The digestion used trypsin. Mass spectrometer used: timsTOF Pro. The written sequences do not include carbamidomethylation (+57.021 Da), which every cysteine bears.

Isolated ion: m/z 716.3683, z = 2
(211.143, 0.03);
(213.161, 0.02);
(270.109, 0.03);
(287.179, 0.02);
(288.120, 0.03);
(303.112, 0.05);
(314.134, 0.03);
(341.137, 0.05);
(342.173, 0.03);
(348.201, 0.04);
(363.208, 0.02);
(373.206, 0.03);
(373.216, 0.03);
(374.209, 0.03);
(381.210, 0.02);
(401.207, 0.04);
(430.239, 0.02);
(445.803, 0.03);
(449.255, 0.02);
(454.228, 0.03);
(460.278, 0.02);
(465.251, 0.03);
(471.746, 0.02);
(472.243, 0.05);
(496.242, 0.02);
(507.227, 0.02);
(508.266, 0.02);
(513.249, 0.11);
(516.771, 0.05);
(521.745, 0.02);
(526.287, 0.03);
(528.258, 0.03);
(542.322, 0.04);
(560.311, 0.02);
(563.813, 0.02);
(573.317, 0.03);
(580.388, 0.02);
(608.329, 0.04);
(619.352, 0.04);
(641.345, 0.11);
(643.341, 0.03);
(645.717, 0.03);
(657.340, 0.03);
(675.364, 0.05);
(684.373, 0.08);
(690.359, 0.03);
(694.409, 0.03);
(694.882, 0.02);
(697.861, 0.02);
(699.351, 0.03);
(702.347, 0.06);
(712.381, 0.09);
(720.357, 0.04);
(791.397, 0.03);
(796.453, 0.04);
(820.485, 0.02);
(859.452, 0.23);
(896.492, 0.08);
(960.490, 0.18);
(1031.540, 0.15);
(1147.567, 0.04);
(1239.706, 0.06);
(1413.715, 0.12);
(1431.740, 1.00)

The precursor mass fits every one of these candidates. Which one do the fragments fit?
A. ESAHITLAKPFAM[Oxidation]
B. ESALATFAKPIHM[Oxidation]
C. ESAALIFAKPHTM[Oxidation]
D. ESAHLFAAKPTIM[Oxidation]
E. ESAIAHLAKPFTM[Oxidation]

Answer: B, ESALATFAKPIHM[Oxidation]. b and y ions matched in the spectrum: 2 for A, 13 for B, 4 for C, 3 for D and 6 for E.

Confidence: near certain, 99%
Fragment assignments: b3-18 270.109 | b3 288.120 | y2 303.112 | internal-PIH 348.201 | a4 373.206 | b4 401.207 | b5-18 454.228 | y8-18^2 471.746 | b5 472.243 | y4 513.249 | y10-18^2 563.813 | y11^2 608.329 | y5 641.345 | y12-17^2 643.341 | p-64^2 684.373 | b7-18 702.347 | y6 712.381 | b7 720.357 | b8 791.397 | y7 859.452 | y8 960.490 | y9 1031.540 | p 1431.740